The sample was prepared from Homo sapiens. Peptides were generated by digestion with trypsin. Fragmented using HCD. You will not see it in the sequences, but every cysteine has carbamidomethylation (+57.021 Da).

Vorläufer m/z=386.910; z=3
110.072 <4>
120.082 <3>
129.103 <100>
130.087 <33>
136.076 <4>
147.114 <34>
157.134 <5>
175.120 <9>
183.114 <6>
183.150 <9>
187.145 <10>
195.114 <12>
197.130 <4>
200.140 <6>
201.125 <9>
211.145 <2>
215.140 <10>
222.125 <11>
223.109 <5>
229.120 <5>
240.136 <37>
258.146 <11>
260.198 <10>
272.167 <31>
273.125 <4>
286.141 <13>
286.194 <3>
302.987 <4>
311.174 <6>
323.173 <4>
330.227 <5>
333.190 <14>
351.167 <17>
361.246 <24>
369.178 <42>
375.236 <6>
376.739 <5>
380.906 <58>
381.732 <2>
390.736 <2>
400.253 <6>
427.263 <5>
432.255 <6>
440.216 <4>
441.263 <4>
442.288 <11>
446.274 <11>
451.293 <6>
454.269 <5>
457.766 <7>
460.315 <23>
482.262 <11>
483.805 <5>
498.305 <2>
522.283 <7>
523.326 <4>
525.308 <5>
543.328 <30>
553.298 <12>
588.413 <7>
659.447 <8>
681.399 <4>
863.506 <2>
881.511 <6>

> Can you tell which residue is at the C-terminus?
Lysine, i.e. K.

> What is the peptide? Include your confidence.
EKELAKVTIK
Estimated probability: 0.99

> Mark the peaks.
* 147.114 = y1+
* 260.198 = y2+
* 361.246 = y3+
* 460.315 = y4+
* 588.413 = y5+
* 659.447 = y6+
* 330.227 = y6++
* 451.293 = y8++
* 258.146 = b2+
* 129.103 = y1-H2O+
* 130.087 = y1-NH3+
* 286.194 = y5-NH3++
* 442.288 = y8-H2O++
* 240.136 = b2-H2O+
* 369.178 = b3-H2O+
* 482.262 = b4-H2O+
* 553.298 = b5-H2O+
* 681.399 = b6-H2O+
* 390.736 = b7-H2O++
* 881.511 = b8-H2O+
* 441.263 = b8-H2O++
* 380.906 = prec-H2O+++
* 183.114 = int VT-H2O
* 187.145 = int TI-CO
* 197.130 = int TI-H2O
* 200.140 = int AK
* 201.125 = int VT
* 215.140 = int TI

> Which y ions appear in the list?
y1, y2, y3, y4, y5, y6 and y8.

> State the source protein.
Huntingtin-interacting protein K (HYPK, Q9NX55), residues 74 to 83.

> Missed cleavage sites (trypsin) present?
2 skipped, after K2 and K6.

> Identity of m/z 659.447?
m/z 659.447 represents y6+, namely the last 6 residues (AKVTIK), charge 1+.